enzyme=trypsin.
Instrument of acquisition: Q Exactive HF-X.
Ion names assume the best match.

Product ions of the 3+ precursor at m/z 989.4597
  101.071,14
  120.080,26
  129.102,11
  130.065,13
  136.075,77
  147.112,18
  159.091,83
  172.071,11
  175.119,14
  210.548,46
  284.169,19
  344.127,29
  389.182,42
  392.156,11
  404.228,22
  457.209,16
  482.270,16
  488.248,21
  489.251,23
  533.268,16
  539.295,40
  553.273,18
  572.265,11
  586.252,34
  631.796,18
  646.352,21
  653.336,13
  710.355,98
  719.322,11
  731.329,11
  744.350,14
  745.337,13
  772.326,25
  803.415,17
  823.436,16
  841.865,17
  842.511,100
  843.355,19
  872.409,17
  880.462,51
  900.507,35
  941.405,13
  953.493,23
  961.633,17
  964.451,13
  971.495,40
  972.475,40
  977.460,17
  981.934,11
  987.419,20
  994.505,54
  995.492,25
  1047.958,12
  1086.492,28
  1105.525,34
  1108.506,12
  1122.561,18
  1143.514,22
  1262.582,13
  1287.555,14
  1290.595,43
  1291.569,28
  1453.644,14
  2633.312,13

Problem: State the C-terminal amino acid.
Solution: K, lysine.

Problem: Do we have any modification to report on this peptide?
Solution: No reportable modification.

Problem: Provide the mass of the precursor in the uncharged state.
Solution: Computed: 2965.357 Da. Method: (m/z − 1.00728) × 3.

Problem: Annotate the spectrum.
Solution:
y1	147.112
y2	284.169
y4	482.270
y5	539.295
y6	653.336
y7	710.355
y8	823.436
y9	880.462
y10	994.505
y11	1122.561
b7	872.409
b8	987.419
b9	1086.492
b10	1143.514
b10++	572.265
b11	1290.595
b12	1453.644
b24++	1291.569
y1-H2O	129.102
y11-NH3	1105.525
y11-NH3++	553.273
internal GN	172.071
internal YGNG	392.156
imm(Q)	101.071
imm(F)	120.080
imm(Y)	136.075
imm(W)	159.091

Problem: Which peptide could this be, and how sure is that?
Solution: LGWSQYHDVGFYGNGYQNGIGNGPTHK
How sure: high

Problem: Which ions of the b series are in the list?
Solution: b7, b8, b9, b10, b11, b12 and b24.

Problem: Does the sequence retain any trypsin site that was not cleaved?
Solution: None.

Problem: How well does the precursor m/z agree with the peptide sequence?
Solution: The calculated m/z equals 989.4583; accordingly, the error equals +1.4 ppm.

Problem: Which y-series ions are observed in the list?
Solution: y1, y2, y4, y5, y6, y7, y8, y9, y10 and y11.